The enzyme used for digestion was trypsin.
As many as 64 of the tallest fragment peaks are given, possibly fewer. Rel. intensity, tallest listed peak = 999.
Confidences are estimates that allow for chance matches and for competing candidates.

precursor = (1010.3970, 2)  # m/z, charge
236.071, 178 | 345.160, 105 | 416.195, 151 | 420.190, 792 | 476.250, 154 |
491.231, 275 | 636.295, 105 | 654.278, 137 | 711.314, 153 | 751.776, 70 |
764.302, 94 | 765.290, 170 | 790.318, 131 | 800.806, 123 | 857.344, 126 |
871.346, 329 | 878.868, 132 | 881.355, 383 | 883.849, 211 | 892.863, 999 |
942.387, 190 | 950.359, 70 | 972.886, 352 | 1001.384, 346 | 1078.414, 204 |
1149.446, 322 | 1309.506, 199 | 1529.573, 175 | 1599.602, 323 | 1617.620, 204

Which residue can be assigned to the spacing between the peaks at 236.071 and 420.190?
The residue matching the gap of 184.119 is lysine (K) with propionylation, residue mass 184.121.

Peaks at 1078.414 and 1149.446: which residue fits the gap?
Here the gap is 71.032, a match for alanine (A) with its residue mass of 71.037.

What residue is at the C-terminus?
G, glycine.

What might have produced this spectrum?
EEGC[+57.0215]WKC[+57.0215]QAC[+57.0215]GYAK[+56.0262]C[+57.0215]G (prob. 0.90)

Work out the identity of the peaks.
y2 (236.07), int. K[+56.0262]C[+57.0215] (345.16), int. AK[+56.0262]C[+57.0215] (416.20), y3 (420.19), int. GYAK[+56.0262] (476.25), y4 (491.23), y6 (711.31), y12-NH3(2+) (764.30), b12(2+) (765.29), b6 (790.32), b13(2+) (800.81), y7 (871.35), y14(2+) (881.36), b14-H2O(2+) (883.85), b14(2+) (892.86), y8 (942.39), b7 (950.36), b15(2+) (972.89), precursor-H2O(2+) (1001.38), b8 (1078.41), b9 (1149.45), b12 (1529.57)

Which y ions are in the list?
y2, y3, y4, y6, y7, y8 and y14.

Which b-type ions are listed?
b6, b7, b8, b9, b12, b13, b14 and b15.